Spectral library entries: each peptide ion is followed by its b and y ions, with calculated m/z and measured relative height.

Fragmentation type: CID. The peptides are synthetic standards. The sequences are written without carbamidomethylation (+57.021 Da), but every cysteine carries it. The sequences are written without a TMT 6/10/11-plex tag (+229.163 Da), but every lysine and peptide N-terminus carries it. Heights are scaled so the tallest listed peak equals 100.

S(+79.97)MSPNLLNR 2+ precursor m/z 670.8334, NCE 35
726.426   100 <y6>
944.498   47 <y8>
813.458   36 <y7>
515.330   32 <y4>
528.209   26 <b2>
402.246   25 <y3>
629.373   24 <y5>
397.169   23 <b1>
615.241   21 <b3>
939.421   20 <b6>
1166.548   17 <b8>
1052.505   15 <b7>
826.337   13 <b5>
712.294   12 <b4>
289.162   8 <y2>
363.716   4 <y6^2+>
315.190   1 <y5^2+>

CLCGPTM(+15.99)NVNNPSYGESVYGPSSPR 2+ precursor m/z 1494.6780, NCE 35
1135.538   100 <y11>
949.474   88 <y9>
763.373   75 <y7>
1482.686   75 <y14>
1710.772   75 <y16>
600.310   62 <y6>
1298.601   50 <y12>
1596.729   50 <y15>
663.316   38 <b3>
720.337   38 <b4>
918.438   38 <b6>
1179.516   38 <b8>
1278.584   38 <b9>
1392.627   38 <b10>
543.289   25 <y5>
862.442   25 <y8>
1385.633   25 <y13>
1506.670   25 <b11>
1809.840   25 <y17>
1853.818   25 <b14>
1923.883   25 <y18>
503.285   12 <b2>
1065.473   12 <b7>
1078.516   12 <y10>

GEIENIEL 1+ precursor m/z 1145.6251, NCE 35
772.404   100 <b5>
1014.531   98 <b7>
885.488   93 <b6>
658.361   38 <b4>
416.234   16 <b2>
529.318   15 <b3>

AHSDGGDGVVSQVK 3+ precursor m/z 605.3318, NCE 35
719.860   100 <b13^2+>
376.276   75 <y1>
513.246   74 <b9^2+>
562.780   64 <b10^2+>
670.326   62 <b12^2+>
690.435   51 <y4>
475.344   45 <y2>
463.712   42 <b8^2+>
789.503   28 <y5>
587.835   19 <y10^2+>
377.688   15 <b6^2+>
435.201   11 <b7^2+>
1025.485   8 <b9>
473.300   6 <y7^2+>
697.347   6 <b5>
302.205   4 <y3^2+>
345.721   4 <y4^2+>
395.255   4 <y5^2+>
530.814   4 <y8^2+>
688.865   4 <y12^2+>
754.368   4 <b6>
757.394   4 <y13^2+>
869.395   4 <b7>
1124.553   4 <b10>
444.789   2 <y6^2+>
640.325   2 <b4>
645.349   2 <y11^2+>

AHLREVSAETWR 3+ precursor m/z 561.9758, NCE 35
547.319   100 <b8^2+>
611.841   71 <b9^2+>
662.326   50 <y5>
462.246   46 <y3>
755.404   38 <b11^2+>
551.350   33 <b3>
438.266   29 <b2>
749.358   29 <y6>
692.360   25 <y11^2+>
591.289   21 <y4>
623.831   21 <y10^2+>
418.751   17 <b5^2+>
489.238   17 <y8^2+>
977.469   17 <y8>
354.229   12 <b4^2+>
511.801   12 <b7^2+>
848.426   12 <y7>
175.119   8 <y1>
301.207   8 <b1>
468.285   8 <b6^2+>
361.198   4 <y2>
375.182   4 <y6^2+>